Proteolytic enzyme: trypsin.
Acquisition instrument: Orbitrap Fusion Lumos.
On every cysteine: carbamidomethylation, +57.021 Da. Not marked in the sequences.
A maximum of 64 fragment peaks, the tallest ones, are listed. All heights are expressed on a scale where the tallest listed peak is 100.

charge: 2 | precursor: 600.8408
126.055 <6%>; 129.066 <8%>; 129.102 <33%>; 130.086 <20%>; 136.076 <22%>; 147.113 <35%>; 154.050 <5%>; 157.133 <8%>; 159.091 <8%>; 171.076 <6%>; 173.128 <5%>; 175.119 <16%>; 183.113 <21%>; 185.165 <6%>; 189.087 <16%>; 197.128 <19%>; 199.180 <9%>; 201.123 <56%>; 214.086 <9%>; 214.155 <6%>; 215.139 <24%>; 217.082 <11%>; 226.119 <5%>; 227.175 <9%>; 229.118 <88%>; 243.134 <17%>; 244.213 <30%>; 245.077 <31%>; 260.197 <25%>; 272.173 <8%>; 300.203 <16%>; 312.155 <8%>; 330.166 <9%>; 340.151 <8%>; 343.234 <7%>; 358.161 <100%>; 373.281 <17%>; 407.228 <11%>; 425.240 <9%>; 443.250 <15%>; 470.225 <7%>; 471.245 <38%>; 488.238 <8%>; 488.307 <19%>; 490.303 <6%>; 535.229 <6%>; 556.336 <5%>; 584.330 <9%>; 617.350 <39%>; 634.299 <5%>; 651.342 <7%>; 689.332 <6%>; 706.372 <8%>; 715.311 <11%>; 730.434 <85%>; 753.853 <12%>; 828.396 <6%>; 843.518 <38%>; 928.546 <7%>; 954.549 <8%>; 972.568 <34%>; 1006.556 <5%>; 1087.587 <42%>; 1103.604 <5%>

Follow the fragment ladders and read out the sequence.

The precursor ion (m/z 600.8408, charge 2+) has a neutral mass of 1199.667 Da.

y ladder, read from the C-terminal end, beginning with water plus a proton (19.018):
y1 147.113: +128.095 = K
y2 260.197: +113.084 = L/I
y3 373.281: +113.084 = L/I
y4 488.307: +115.026 = D
y5 617.350: +129.043 = E
y6 730.434: +113.084 = L/I
y7 843.518: +113.084 = L/I
y8 972.568: +129.050 = E
y9 1087.587: +115.019 = D
Interval from the last y ion to the full peptide (MH+): 113.09 = L/I

Series: b; read from: N-terminus; start: a proton (1.007):
b2 229.118: +228.111 = tentatively D + L/I, or E + V, or M + P, order unknown
b3 358.161: +129.043 = E
b4 471.245: +113.084 = L/I
b5 584.330: +113.085 = L/I
b7 828.396: +244.066 = tentatively D + E, order unknown
From the last b ion to the whole peptide (MH+ - H2O): 354.27 = an open gap

Match = LDEIIEDILK, mass (calc.) = 1199.665 Da. Caveat: nothing in these steps tells L from I.

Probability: 0.99
Peak identities:
mz,ion
147.113,y1
260.197,y2
373.281,y3
488.307,y4
617.350,y5
730.434,y6
843.518,y7
972.568,y8
1087.587,y9
229.118,b2
358.161,b3
471.245,b4
584.330,b5
828.396,b7
129.102,y1-H2O
130.086,y1-NH3
954.549,y8-H2O
340.151,b3-H2O
201.123,a2
330.166,a3
443.250,a4
556.336,a5
199.180,II-CO internal
215.139,EI-CO internal
217.082,DE-CO internal
227.175,II internal
243.134,EI internal
245.077,DE internal